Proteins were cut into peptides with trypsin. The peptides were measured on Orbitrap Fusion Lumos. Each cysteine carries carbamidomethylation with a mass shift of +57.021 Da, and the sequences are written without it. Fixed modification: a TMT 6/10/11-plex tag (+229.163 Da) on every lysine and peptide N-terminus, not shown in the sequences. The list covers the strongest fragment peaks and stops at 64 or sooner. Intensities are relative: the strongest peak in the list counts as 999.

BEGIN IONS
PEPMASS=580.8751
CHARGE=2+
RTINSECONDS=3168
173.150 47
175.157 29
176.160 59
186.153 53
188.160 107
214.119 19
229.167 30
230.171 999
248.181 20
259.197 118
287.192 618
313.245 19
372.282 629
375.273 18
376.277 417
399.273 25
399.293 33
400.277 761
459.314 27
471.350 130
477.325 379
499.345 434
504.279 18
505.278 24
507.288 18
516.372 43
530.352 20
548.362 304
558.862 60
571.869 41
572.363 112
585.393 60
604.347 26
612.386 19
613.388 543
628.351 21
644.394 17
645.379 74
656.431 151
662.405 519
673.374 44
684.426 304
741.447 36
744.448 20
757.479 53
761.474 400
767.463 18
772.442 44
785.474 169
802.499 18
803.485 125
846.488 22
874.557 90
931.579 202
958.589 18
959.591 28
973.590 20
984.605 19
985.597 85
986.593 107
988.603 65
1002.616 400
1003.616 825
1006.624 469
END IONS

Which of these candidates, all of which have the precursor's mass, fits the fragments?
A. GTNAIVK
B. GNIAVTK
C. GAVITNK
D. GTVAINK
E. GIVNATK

GIVNATK (E). Matched b and y ions stand at 4 for A, 6 for B, 4 for C, 4 for D and 12 for E.

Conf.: high
Labelled peaks:
214.119	internal VN
230.171	intact tag
259.197	a1
287.192	b1
372.282	a2
376.277	y1
400.277	b2
459.314	y2-18
471.350	a3
477.325	y2
499.345	b3
530.352	y3-18
548.362	y3
571.869	p-18^2
572.363	p-17^2
585.393	a4
613.388	b4
644.394	y4-18
645.379	y4-17
656.431	a5
662.405	y4
684.426	b5
744.448	y5-17
757.479	a6
761.474	y5
767.463	b6-18
785.474	b6
874.557	y6